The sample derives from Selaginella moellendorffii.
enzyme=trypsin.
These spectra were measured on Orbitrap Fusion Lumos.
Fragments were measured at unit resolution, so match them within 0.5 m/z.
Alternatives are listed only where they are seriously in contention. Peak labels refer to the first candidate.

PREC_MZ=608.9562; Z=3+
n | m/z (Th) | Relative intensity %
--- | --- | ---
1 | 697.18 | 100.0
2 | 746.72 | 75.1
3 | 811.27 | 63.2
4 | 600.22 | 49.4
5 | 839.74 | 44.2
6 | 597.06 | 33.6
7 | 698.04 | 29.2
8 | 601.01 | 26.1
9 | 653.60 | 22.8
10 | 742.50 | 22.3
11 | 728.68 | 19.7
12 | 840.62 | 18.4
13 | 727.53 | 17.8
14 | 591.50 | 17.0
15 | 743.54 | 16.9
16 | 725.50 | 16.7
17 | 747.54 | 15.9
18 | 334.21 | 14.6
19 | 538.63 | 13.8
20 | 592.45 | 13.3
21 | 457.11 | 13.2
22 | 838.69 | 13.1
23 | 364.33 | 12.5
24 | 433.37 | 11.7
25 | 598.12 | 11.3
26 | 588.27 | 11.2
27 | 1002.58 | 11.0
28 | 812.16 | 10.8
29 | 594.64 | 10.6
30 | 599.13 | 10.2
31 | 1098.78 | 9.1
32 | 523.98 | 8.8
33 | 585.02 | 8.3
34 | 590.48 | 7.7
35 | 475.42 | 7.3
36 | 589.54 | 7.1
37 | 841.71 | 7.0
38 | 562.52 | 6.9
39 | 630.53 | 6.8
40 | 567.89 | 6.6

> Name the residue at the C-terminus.
Arginine (R).

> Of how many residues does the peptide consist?
Residues: 16.

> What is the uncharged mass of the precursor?
1823.847 Da, i.e. (m/z − 1.00728) × 3.

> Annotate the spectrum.
334.21 (b3), 364.33 (y6^2+), 433.37 (b4), 457.11 (y8^2+), 538.63 (y9^2+), 589.54 (b11-18^2+), 630.53 (y5), 653.60 (y11^2+), 697.18 (y12^2+), 727.53 (y6), 746.72 (y13^2+), 811.27 (y14^2+), 839.74 (y15^2+), 1098.78 (b10)

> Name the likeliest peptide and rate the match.
FGEVSTEYGKPPGWDR
Match probability: 0.99
Lower-ranked matches: nothing close

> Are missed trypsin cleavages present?
No site was missed.

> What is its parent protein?
dolichyl-diphosphooligosaccharide--protein glycotransferase (STT3B, D8S7P7), residues 689 to 704.

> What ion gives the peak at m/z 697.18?
The peak at m/z 697.18 is assigned to y12^2+, which represents the last 12 residues (STEYGKPPGWDR), charge 2+.

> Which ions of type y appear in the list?
y5, y6, y8, y9, y11, y12, y13, y14 and y15.